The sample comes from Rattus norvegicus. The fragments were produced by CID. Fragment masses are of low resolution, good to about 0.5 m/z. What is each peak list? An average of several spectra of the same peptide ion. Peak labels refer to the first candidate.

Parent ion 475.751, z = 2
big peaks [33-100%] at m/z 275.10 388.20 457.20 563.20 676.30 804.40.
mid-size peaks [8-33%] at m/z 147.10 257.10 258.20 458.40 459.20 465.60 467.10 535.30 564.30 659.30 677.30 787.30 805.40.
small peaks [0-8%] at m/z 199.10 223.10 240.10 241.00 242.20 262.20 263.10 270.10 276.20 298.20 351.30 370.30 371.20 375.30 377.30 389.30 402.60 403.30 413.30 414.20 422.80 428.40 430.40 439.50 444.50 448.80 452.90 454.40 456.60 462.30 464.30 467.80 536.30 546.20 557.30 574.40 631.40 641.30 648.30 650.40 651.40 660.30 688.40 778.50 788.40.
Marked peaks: 147.10 y1 +K, 275.10 y2 +Q, 388.20 y3 +L, 688.40 y6 +DAN, 263.10 b2 +YV, 563.20 b5 +DAN, 676.30 b6 +L, 804.40 b7 +Q, 257.10 y2-H2O, 258.20 y2-NH3, 371.20 y3-NH3, 546.20 b5-NH3, 659.30 b6-NH3, 648.30 a6, 787.30 y7 or b7-NH3, 389.30 y3 iso1, 564.30 b5 iso1, 660.30 b6-NH3 iso1, 677.30 b6 iso1, 805.40 b7 iso1
What it could be:
1) YVDANLQK | strong, 95%
PTMs: none; Cleavages seen: 4 of 7; Protein's organism: Rattus norvegicus